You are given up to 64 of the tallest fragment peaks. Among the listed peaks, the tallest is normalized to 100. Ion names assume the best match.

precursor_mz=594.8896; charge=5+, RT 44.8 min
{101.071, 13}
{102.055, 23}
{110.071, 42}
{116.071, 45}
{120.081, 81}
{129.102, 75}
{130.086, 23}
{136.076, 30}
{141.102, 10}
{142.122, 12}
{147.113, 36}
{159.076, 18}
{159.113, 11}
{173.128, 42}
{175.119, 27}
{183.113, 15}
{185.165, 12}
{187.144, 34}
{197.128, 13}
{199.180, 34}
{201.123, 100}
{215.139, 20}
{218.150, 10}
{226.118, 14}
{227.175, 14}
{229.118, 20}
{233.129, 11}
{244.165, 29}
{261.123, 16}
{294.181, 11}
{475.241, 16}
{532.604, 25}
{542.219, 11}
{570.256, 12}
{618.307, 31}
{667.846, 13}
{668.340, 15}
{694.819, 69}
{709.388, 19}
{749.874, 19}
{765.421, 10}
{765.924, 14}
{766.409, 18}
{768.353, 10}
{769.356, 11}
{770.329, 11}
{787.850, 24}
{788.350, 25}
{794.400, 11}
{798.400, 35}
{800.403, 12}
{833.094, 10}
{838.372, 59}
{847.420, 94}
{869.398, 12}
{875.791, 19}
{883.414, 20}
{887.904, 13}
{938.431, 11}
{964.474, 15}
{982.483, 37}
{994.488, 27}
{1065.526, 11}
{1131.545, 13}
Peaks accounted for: 175.119 -> y1 | 475.241 -> y3 | 847.420 -> y6 | 994.488 -> y7 | 1131.545 -> y8 | 694.819 -> y10++ | 787.850 -> y12++ | 838.372 -> y13++ | 887.904 -> y14++ | 938.431 -> y15++ | 215.139 -> b2 | 883.414 -> b8 | 982.483 -> b9 | 197.128 -> b2-H2O | 964.474 -> b9-H2O | 187.144 -> a2 | 159.076 -> internal TG | 173.128 -> internal TV-CO | 183.113 -> internal TV-H2O | 201.123 -> internal TV | 542.219 -> internal PC(cam)HF | 101.071 -> Imm-Q | 102.055 -> Imm-E | 110.071 -> Imm-H | 120.081 -> Imm-F | 136.076 -> Imm-Y | 788.350 -> y12++ isotope
Proposed peptide: LTDSEHTVVLTVTGEPC(cam)HFPFQYHR (99%)
Chemical formula: C133H196N36O40S | Calculated monoisotopic mass: 2969.4130 Da | Precursor mass error: -0.5 ppm | Matched intensity: 56% | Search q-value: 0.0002

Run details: Protease: trypsin. The instrument used was Q Exactive HF-X.